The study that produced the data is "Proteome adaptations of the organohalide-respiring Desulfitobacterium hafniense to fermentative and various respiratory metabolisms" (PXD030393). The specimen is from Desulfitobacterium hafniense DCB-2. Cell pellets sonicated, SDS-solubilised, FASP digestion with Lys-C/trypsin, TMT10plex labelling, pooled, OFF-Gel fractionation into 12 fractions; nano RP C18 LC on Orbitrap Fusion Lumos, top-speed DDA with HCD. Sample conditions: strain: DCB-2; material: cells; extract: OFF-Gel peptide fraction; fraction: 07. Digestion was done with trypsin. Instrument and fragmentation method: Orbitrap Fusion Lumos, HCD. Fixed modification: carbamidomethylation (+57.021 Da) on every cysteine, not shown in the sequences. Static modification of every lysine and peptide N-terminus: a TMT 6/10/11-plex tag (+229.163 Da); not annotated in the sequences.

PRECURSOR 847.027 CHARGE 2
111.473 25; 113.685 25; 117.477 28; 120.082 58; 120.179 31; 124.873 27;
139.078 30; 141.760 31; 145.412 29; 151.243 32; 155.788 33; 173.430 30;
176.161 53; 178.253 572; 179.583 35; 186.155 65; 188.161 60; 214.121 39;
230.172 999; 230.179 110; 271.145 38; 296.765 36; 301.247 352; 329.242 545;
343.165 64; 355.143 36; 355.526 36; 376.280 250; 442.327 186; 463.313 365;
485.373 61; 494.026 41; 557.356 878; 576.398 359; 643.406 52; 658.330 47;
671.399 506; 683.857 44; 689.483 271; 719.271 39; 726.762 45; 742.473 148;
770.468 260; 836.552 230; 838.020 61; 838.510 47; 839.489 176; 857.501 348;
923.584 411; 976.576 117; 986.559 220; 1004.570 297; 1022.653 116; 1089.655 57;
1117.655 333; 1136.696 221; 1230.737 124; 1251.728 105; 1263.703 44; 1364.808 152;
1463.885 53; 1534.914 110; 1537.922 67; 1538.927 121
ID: VLDNVSFILSK [high, 99%]
Modifications: only the fixed ones
Elemental formula: C73[13C]8H135N15[15N]2O21
Intensity explained: 80%
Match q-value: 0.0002
Source protein: ABC transporter related (Dhaf_1560, B8FP85)
Taxon: Desulfitobacterium hafniense
Precursor neutral mass: 1692.039 Da
Identified fragments: 376.280 = y1 | 463.313 = y2 | 576.398 = y3 | 689.483 = y4 | 836.552 = y5 | 923.584 = y6 | 1022.653 = y7 | 1136.696 = y8 | 1251.728 = y9 | 1364.808 = y10 | 329.242 = b1 | 442.327 = b2 | 557.356 = b3 | 671.399 = b4 | 770.468 = b5 | 857.501 = b6 | 1004.570 = b7 | 1117.655 = b8 | 1230.737 = b9 | 839.489 = b6-H2O | 986.559 = b7-H2O | 301.247 = a1 | 643.406 = a4 | 742.473 = a5 | 976.576 = a7 | 1089.655 = a8 | 838.020 = precursor-H2O²⁺ | 838.510 = precursor-NH3²⁺ | 214.121 = internal NV | 343.165 = internal LDN | 120.082 = imm. F | 230.172 = cleaved tag